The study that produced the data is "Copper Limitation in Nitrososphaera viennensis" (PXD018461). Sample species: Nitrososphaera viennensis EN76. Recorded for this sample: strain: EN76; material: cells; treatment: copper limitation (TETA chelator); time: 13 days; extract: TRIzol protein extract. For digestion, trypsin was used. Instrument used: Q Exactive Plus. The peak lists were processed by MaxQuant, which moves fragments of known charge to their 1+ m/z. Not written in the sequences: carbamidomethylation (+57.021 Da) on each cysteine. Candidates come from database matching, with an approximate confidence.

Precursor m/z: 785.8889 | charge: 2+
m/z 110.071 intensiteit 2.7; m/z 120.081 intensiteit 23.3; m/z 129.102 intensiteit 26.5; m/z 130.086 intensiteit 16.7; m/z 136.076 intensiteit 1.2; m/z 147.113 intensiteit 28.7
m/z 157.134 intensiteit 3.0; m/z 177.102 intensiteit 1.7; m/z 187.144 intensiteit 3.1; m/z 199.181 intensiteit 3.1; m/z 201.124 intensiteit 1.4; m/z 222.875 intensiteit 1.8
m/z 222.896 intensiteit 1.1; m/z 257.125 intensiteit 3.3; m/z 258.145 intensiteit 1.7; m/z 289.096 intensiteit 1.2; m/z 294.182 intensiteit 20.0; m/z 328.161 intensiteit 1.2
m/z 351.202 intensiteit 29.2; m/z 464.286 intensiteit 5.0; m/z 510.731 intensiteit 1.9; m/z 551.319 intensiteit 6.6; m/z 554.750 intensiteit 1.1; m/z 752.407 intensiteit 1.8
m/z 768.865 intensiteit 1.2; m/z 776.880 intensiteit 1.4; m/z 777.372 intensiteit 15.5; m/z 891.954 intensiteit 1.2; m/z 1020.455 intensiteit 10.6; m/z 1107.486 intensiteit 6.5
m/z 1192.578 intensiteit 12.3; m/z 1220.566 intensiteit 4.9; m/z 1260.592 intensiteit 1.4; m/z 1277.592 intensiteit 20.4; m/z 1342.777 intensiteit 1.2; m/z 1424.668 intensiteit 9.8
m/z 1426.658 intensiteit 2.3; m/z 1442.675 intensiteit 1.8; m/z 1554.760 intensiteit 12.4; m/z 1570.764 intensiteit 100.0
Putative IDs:
* QCFREVAESLGFK - 0.99
Modifications: only the fixed ones; Molecular formula: C69H107N19O21S; Precursor error: +1.5 ppm; Cleavages seen: 6 of 12; Protein: Small ribosomal subunit protein uS14 (rps14p, A0A060HH61)
Fragment matches: 147.113 (y1) | 294.182 (y2) | 351.202 (y3) | 464.286 (y4) | 551.319 (y5) | 289.096 (b2) | 1020.455 (b8) | 510.731 (b8²⁺) | 1107.486 (b9) | 1220.566 (b10) | 1277.592 (b11) | 1424.668 (b12) | 129.102 (y1-H2O) | 130.086 (y1-NH3) | 1192.578 (a10) | 776.880 (prec-H2O²⁺) | 777.372 (prec-NH3²⁺) | 1570.764 (prec) | 201.124 (int(SL)) | 258.145 (int(SLG)) | 120.081 (imm. F)